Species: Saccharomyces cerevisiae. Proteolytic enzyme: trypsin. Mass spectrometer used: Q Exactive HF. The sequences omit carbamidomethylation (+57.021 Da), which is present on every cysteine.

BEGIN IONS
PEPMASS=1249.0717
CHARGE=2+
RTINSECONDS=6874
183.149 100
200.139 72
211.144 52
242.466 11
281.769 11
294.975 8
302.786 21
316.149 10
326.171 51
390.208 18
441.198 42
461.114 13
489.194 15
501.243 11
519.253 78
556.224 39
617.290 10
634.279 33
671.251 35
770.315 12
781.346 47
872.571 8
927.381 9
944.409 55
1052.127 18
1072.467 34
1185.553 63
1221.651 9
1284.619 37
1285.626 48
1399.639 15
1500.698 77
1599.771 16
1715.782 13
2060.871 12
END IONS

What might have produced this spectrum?
#1 NIPIDDDDVTDVLQYFDETNR - near certain, 99%

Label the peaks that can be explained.
183.149 -> internal IP-CO; 200.139 -> a2; 211.144 -> internal IP; 316.149 -> internal DVT; 326.171 -> internal PID; 390.208 -> y3; 441.198 -> internal PIDD; 461.114 -> internal DDDD; 501.243 -> y4-H2O; 519.253 -> y4; 556.224 -> internal PIDDD; 634.279 -> y5; 671.251 -> internal PIDDDD; 781.346 -> y6; 927.381 -> y7-NH3; 944.409 -> y7; 1072.467 -> y8; 1185.553 -> y9; 1284.619 -> y10; 1285.626 -> y10 13C; 1399.639 -> y11; 1500.698 -> y12; 1599.771 -> y13